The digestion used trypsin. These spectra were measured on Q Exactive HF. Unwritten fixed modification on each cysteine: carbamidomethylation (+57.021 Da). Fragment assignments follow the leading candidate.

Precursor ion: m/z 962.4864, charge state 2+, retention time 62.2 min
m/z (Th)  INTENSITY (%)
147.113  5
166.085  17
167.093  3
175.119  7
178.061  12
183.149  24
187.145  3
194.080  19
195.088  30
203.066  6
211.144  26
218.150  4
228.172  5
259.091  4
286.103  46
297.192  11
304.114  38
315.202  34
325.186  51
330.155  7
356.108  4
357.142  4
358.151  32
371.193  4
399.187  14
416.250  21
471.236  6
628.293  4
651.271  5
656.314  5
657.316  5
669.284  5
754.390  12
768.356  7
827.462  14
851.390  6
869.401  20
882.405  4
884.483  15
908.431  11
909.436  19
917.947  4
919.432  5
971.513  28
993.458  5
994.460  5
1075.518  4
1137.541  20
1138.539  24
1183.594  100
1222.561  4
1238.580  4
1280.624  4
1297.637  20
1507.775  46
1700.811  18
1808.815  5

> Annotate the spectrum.
m/z 147.11: y1 +K
m/z 218.15: y2 +A
m/z 315.20: y3 +P
m/z 416.25: y4 +T
m/z 827.46: y8
m/z 884.48: y9 +G
m/z 971.51: y10 +S
m/z 1183.59: y12 +PD
m/z 1297.64: y13 +N
m/z 1507.78: y15 +PL
m/z 754.39: y15^2
m/z 203.07: b2 +SD
m/z 304.11: b3 +T
m/z 297.19: y3-H2O
m/z 286.10: b3-H2O
m/z 399.19: b4-H2O
m/z 183.15: internal-LP-CO
m/z 211.14: internal-LP
m/z 325.19: internal-PLN
m/z 357.14: internal-PDSG

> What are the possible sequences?
SDTLPLNPDSGPSQVTPAK [high, 99%]

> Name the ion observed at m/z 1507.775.
The peak at m/z 1507.775 is the ion y15, which here means the last 15 residues (PLNPDSGPSQVTPAK), charge 1+.